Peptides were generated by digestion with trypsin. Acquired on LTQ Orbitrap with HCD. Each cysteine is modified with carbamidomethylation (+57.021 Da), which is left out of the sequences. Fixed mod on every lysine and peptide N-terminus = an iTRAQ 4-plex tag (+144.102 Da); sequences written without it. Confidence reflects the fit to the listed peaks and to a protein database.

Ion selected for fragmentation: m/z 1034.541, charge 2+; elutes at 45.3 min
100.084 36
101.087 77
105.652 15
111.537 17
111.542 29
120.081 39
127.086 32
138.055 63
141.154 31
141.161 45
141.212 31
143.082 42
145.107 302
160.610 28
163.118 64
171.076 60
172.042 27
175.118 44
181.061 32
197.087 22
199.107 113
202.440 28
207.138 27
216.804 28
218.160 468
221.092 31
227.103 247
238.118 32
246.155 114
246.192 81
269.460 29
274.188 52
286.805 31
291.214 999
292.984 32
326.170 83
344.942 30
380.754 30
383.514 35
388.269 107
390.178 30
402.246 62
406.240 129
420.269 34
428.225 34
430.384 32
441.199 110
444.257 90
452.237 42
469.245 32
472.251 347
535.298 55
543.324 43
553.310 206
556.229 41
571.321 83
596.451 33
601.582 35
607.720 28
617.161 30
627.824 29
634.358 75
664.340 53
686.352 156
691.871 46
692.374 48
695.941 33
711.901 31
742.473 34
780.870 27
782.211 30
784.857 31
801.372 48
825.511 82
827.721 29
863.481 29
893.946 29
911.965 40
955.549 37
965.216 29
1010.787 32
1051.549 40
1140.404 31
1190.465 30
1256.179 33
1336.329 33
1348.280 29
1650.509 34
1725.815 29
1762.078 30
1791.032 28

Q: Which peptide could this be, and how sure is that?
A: {"TPEVDDEALEKFDK": "near certain, 99%"}

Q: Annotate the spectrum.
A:
291.214  y1
406.240  y2
553.310  y3
825.511  y4
634.358  y8++
691.871  y9++
911.965  y13++
246.155  b1
472.251  b3
571.321  b4
686.352  b5
801.372  b6
274.188  y1-NH3
535.298  y3-H2O
218.160  a1
444.257  a3
543.324  a4
199.107  int PE-CO
227.103  int PE
326.170  int PEV
402.246  int EK
420.269  int KF
441.199  int PEVD
664.340  int EKFD
120.081  imm(F)
692.374  y9++ M+1

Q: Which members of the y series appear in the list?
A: y1, y2, y3, y4, y8, y9 and y13.

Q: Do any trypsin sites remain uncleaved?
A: 1 missed: after K11.

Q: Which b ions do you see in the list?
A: b1, b3, b4, b5 and b6.